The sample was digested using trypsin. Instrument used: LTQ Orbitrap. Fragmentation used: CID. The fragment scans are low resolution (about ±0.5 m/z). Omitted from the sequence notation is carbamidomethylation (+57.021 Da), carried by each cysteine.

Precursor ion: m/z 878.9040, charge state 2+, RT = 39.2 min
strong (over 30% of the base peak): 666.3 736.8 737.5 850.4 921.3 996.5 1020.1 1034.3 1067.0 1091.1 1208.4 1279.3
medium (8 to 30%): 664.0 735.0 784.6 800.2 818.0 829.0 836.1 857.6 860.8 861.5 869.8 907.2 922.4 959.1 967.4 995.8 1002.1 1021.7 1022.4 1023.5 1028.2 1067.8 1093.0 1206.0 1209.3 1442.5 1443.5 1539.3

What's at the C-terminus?
Lysine, symbol K.

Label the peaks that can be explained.
y6+ at 666.3, y8+ at 850.4, y9+ at 921.3, y10+ at 1022.4, y12+ at 1208.4, y13+ at 1279.3, y14+ at 1442.5, b7+ at 664.0, b8+ at 735.0, b9+ at 836.1, b10+ at 907.2, b11+ at 1020.1, b12+ at 1091.1, b16+ at 1539.3, b9-H2O+ at 818.0, precursor-H2O++ at 869.8, y9+ isotope at 922.4, y10+ isotope at 1023.5, y12+ isotope at 1209.3, y14+ isotope at 1443.5

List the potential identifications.
ADGAYADATALADFADAK, 0.99

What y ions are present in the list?
y6, y8, y9, y10, y12, y13 and y14.

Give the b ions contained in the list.
b7, b8, b9, b10, b11, b12 and b16.

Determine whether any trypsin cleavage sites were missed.
No missed cleavages.